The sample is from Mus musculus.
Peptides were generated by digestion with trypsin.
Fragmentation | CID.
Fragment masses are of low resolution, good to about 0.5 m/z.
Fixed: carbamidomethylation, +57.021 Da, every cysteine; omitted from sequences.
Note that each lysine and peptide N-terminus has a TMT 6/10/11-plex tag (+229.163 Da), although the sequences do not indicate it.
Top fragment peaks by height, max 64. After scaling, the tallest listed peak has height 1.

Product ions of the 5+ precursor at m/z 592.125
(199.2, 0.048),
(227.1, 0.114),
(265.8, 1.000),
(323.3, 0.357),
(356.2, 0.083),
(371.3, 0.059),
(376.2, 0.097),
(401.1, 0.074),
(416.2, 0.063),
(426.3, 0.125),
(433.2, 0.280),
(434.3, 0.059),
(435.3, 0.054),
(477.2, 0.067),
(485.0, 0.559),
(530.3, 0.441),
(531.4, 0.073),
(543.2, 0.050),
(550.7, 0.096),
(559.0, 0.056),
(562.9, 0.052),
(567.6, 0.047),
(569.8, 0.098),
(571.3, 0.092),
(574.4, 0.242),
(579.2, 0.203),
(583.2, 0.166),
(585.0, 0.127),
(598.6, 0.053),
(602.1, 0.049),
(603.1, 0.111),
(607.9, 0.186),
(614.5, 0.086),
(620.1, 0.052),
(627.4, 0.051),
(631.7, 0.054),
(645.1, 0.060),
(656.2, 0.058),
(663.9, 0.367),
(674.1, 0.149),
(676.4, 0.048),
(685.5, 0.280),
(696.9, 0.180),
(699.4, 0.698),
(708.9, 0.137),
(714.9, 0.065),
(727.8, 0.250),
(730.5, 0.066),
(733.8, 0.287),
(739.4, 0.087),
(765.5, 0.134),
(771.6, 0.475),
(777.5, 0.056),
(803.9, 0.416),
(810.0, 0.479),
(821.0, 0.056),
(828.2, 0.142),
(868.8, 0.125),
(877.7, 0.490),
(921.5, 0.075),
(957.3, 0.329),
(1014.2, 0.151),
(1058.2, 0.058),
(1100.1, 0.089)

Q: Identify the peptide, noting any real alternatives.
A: VLTPTQVMNRPSSISWDGLDPGK
Assignment confidence: confident
Also possible: none found

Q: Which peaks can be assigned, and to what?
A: 265.8 -> y3++; 485.0 -> b7++; 877.7 -> b14++; 530.3 -> y3+; 663.9 -> y16+++; 323.3 -> y4++; 433.2 -> y2+; 685.5 -> b10++; 696.9 -> y17+++; 1014.2 -> b16++; 376.2 -> y1+; 531.4 -> y3+ iso1; 416.2 -> y2-NH3+; 434.3 -> y2+ iso1; 559.0 -> y8++; 821.0 -> b13++; 777.5 -> b12++; 627.4 -> y4-H2O+; 543.2 -> b3+

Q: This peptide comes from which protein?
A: Phosphatidylethanolamine-binding protein 1 (Pebp1, P70296), residues 40 to 62.